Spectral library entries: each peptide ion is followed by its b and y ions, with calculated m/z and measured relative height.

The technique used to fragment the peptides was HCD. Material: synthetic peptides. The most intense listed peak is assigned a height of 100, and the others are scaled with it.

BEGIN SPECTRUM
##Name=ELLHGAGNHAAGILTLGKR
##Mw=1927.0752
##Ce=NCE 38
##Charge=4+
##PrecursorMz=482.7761
175.119[47%] <y1>
180.621[3%] <y3++>
237.163[12%] <y4++>
243.134[21%] <b2>
287.687[9%] <y5++>
303.214[7%] <y2>
344.229[6%] <y6++>
356.218[2%] <b3>
360.235[100%] <y3>
379.568[2%] <y11+++>
429.282[2%] <y8++>
452.246[4%] <b14+++>
464.801[3%] <y9++>
465.233[32%] <b9++>
473.319[74%] <y4>
493.277[7%] <b4>
500.752[27%] <b10++>
536.270[18%] <b11++>
564.781[71%] <b12++>
574.367[81%] <y5>
621.323[13%] <b13++>
621.336[13%] <b6>
687.451[24%] <y6>
718.410[3%] <y15++>
792.400[12%] <b8>
800.535[2%] <y7>
857.557[10%] <y8>
928.594[10%] <y9>
999.631[4%] <y10>
1128.554[2%] <b12>
END SPECTRUM

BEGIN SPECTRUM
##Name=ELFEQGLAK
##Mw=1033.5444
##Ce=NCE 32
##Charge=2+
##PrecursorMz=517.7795
147.113[18%] <y1>
218.150[28%] <y2>
243.134[19%] <b2>
331.234[5%] <y3>
388.255[43%] <y4>
396.716[18%] <y7++>
516.314[49%] <y5>
645.357[73%] <y6>
792.425[100%] <y7>
905.509[5%] <y8>
END SPECTRUM

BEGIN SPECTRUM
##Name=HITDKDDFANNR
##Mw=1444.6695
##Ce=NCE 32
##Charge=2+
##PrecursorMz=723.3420
175.119[5%] <y1>
251.150[99%] <b2>
289.162[2%] <y2>
352.198[6%] <b3>
403.205[3%] <y3>
467.225[11%] <b4>
474.242[5%] <y4>
490.233[3%] <y8++>
547.747[3%] <y9++>
595.320[3%] <b5>
598.271[8%] <y10++>
621.310[33%] <y5>
654.813[14%] <y11++>
710.347[2%] <b6>
736.337[21%] <y6>
825.374[6%] <b7>
851.364[17%] <y7>
972.442[1%] <b8>
979.459[25%] <y8>
1043.479[2%] <b9>
1094.486[16%] <y9>
1195.534[100%] <y10>
1308.618[11%] <y11>
END SPECTRUM

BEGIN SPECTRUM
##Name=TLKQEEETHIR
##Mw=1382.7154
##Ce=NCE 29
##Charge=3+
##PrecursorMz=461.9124
175.119[14%] <y1>
213.135[13%] <y3++>
215.139[13%] <b2>
263.658[19%] <y4++>
288.203[16%] <y2>
328.180[4%] <y5++>
343.234[1%] <b3>
365.193[3%] <b6++>
392.701[5%] <y6++>
425.262[26%] <y3>
457.222[5%] <y7++>
471.293[2%] <b4>
521.252[14%] <y8++>
526.310[28%] <y4>
585.299[100%] <y9++>
600.335[4%] <b5>
641.841[9%] <y10++>
655.352[18%] <y5>
729.378[4%] <b6>
784.395[12%] <y6>
858.420[1%] <b7>
913.437[21%] <y7>
959.468[2%] <b8>
1041.496[15%] <y8>
END SPECTRUM

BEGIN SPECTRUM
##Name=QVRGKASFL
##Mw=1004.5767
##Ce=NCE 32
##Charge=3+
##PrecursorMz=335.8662
132.102[89%] <y1>
228.134[3%] <b2>
279.170[9%] <y2>
320.698[7%] <b6++>
384.235[10%] <b3>
389.732[5%] <y7++>
441.257[100%] <b4>
569.352[27%] <b5>
622.356[7%] <y6>
640.389[18%] <b6>
727.421[4%] <b7>
END SPECTRUM

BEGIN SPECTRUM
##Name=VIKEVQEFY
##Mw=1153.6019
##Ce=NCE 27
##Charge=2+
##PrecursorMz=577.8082
182.081[100%] <y1>
213.160[25%] <b2>
329.150[60%] <y2>
341.255[4%] <b3>
349.216[6%] <b6++>
413.737[30%] <b7++>
458.192[4%] <y3>
470.297[12%] <b4>
487.271[6%] <b8++>
528.274[1%] <y8++>
569.366[14%] <b5>
586.251[6%] <y4>
685.319[1%] <y5>
697.424[17%] <b6>
814.362[1%] <y6>
826.467[67%] <b7>
942.457[43%] <y7>
973.535[25%] <b8>
1055.541[6%] <y8>
END SPECTRUM

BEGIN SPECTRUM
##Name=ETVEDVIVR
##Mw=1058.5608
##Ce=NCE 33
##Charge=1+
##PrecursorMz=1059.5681
175.119[43%] <y1>
231.098[2%] <b2>
274.187[6%] <y2>
330.166[4%] <b3>
387.271[7%] <y3>
459.209[4%] <b4>
486.340[100%] <y4>
574.235[24%] <b5>
601.367[27%] <y5>
673.304[21%] <b6>
730.409[2%] <y6>
786.388[5%] <b7>
829.478[2%] <y7>
885.456[2%] <b8>
930.525[17%] <y8>
END SPECTRUM

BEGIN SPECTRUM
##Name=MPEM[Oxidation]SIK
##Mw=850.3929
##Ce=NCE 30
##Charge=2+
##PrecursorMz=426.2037
147.113[13%] <y1>
229.101[2%] <b2>
260.197[2%] <y2>
347.229[4%] <y3>
358.143[2%] <b3>
360.683[100%] <y6++>
494.264[10%] <y4>
505.179[1%] <b4>
592.211[1%] <b5>
623.307[22%] <y5>
720.360[86%] <y6>
END SPECTRUM

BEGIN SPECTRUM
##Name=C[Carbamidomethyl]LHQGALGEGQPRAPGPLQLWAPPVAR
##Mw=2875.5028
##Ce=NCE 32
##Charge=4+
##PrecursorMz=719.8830
175.119[12%] <y1>
246.156[3%] <y2>
270.169[30%] <y5++>
274.122[3%] <b2>
345.224[2%] <y3>
398.727[3%] <y7++>
411.181[11%] <b3>
442.277[14%] <y4>
483.727[6%] <b9++>
512.237[2%] <b10++>
539.240[6%] <b4>
539.330[100%] <y5>
543.935[3%] <b16+++>
576.267[9%] <b11++>
596.261[2%] <b5>
610.367[58%] <y6>
667.298[7%] <b6>
694.362[6%] <b20+++>
702.844[4%] <b13++>
738.362[10%] <b14++>
756.388[6%] <b21+++>
780.067[3%] <b22+++>
780.382[17%] <b7>
796.446[56%] <y7>
812.418[3%] <b23+++>
815.399[58%] <b16++>
837.404[5%] <b8>
909.531[18%] <y8>
920.468[26%] <b18++>
966.446[8%] <b9>
984.497[41%] <b19++>
1037.589[5%] <y9>
1041.039[19%] <b20++>
1151.526[5%] <b11>
1169.597[4%] <b22++>
END SPECTRUM